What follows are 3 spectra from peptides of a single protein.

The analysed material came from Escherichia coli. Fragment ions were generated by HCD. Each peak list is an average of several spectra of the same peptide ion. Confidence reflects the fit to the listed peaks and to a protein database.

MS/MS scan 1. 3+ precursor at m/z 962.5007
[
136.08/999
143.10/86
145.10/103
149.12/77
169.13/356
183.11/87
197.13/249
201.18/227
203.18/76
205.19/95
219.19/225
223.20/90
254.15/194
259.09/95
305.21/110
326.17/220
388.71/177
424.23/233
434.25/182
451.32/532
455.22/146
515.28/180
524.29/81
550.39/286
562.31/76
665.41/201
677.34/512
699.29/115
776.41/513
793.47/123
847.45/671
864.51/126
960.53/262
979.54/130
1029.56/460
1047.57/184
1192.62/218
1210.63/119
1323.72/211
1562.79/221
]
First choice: [iTRAQ8plex]-EGADVAISYLPVEEEDAQDVK[iTRAQ8plex] (0.99)
Peak annotations:
451.32: y1
550.39: y2
665.41: y3
793.47: y4
864.51: y5
979.54: y6
1562.79: y11
434.25: b1
562.31: b3
677.34: b4
776.41: b5
847.45: b6
960.53: b7
1047.57: b8
1210.63: b9
1323.72: b10
1029.56: b8-H2O
1192.62: b9-H2O
169.13: PV-CO internal
197.13: PV internal
259.09: EE internal
326.17: PVE internal
455.22: PVEE internal
699.29: PVEEED internal
136.08: Y immonium
305.21: intact tag

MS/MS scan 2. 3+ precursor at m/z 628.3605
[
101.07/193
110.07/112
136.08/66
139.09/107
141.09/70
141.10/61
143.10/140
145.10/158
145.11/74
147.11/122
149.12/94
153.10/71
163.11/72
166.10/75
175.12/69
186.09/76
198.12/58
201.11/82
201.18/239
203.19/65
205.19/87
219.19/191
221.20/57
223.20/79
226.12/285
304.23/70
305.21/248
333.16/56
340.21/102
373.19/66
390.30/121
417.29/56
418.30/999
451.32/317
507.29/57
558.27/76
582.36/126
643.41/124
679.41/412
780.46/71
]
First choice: [iTRAQ8plex]-IPQFGQQTPMK[iTRAQ8plex] (0.99)
Peak annotations:
451.32: y1
582.36: y2
679.41: y3
340.21: y3++
780.46: y4
418.30: b1
643.41: b3
390.30: a1
186.09: GQ internal
198.12: PQ-CO internal
226.12: PQ internal
333.16: QFG internal
373.19: PQF internal
558.27: PQFGQ internal
101.07: Q immonium
305.21: intact tag

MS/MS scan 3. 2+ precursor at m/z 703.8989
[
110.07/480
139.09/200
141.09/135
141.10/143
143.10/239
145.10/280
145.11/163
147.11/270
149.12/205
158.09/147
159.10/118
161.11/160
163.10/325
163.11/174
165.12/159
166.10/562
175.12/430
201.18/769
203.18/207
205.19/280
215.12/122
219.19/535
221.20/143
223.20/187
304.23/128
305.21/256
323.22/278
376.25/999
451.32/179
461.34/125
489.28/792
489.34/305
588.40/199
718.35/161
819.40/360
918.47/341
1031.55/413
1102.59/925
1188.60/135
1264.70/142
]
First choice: [iTRAQ8plex]-ALVTGGDSGIGR (0.99)
Peak annotations:
175.12: y1
489.28: y5
718.35: y8
819.40: y9
918.47: y10
1031.55: y11
376.25: b1
489.34: b2
588.40: b3
158.09: y1-NH3
215.12: y2-NH3
461.34: a2
305.21: intact tag

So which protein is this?
Uncharacterized oxidoreductase YghA (yghA, P0AG84).

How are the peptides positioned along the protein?
ALVTGGDSGIGR (52-63), EGADVAISYLPVEEEDAQDVK (72-92), IPQFGQQTPMK (247-257).

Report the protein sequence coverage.
The peptides include 44 of the 294 residues of the protein (15%).